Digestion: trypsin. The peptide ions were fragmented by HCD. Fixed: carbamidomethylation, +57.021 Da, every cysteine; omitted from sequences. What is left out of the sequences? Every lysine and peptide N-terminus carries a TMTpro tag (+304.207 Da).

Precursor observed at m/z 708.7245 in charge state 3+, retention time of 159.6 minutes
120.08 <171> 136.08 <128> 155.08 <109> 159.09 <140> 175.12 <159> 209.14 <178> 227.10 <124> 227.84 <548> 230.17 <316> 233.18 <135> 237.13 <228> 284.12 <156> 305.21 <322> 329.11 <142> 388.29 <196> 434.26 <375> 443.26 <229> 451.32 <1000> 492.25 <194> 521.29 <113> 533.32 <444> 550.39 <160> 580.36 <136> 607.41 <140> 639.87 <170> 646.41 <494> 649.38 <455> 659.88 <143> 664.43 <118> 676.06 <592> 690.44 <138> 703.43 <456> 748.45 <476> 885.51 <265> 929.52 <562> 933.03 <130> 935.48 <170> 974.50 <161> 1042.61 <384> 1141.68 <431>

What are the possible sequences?
EVIGPELVHVS(+79.97)EK
Confidence: 0.99

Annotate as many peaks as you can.
155.08: internal GP | 209.14: internal VH-CO | 227.10: internal PE | 237.13: internal VH | 284.12: internal GPE | 305.21: whole tag | 434.26: b1 | 443.26: y5-H3PO4++ | 451.32: y1 | 492.25: y5++ | 533.32: b2 | 580.36: y2 | 639.87: b9++ | 646.41: b3 | 649.38: y3-H3PO4 | 676.06: p-H3PO4+++ | 703.43: b4 | 748.45: y4-H3PO4 | 885.51: y5-H3PO4 | 929.52: b6 | 1042.61: b7 | 1141.68: b8

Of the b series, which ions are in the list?
b1, b2, b3, b4, b6, b7, b8 and b9.

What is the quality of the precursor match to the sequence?
The theoretical m/z is 708.7248, which gives an error of -0.4 ppm.

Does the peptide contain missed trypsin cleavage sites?
None present.